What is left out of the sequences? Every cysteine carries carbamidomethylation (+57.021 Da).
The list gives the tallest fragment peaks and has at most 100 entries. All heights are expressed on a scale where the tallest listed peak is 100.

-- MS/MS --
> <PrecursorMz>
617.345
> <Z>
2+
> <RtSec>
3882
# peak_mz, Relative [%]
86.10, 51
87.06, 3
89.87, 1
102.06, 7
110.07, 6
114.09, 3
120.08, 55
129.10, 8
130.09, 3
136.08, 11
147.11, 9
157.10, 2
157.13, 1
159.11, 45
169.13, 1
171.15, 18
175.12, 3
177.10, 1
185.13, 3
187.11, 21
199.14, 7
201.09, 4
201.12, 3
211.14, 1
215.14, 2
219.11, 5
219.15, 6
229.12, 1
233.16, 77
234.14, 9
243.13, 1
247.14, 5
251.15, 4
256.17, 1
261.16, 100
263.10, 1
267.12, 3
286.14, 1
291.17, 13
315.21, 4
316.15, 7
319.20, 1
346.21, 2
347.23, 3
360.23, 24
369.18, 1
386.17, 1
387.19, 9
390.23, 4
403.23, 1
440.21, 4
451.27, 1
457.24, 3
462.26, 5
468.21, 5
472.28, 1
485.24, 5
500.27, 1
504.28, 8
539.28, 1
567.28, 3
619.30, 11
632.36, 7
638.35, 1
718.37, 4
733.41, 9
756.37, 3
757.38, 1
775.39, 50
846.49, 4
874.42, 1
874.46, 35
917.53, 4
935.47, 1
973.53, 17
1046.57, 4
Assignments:
147.11	y1 +K
234.14	y2 +S
291.17	y3 +G
390.23	y4 +V
504.28	y5 +N
619.30	y6 +D
718.37	y7 +V
775.39	y8 +G
874.46	y9 +V
973.53	y10 +V
261.16	b2 +LF
360.23	b3 +V
129.10	y1-H2O
130.09	y1-NH3
757.38	y8-H2O
233.16	a2
157.10	int(VG)
171.15	int(VV-CO)
199.14	int(VV)
219.15	int(FV-CO)
247.14	int(FV)
256.17	int(VVG)
346.21	int(FVV)
386.17	int(GVDN)
403.23	int(FVVG)
86.10	immonium L/I
87.06	immonium N
120.08	immonium F
Possible peptides:
1) LFVVGVDNVGSK - 0.99
Modified residues: none
Elemental formula: C56H92N14O17
Matched intensity: 71%
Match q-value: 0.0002
Order taken from the database: L1-F2
Further peaks fit a co-eluting peptide: SVEALTGIDISK (2+), giving b2 187.11, b3 316.15, y3 347.23, b4 387.19, y4 462.26, b5 500.27, y6 632.36, y7 733.41, y8 846.49, y9 917.53, y10 1046.57

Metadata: Proteins were digested with trypsin. Mass spectrometer used: Q Exactive.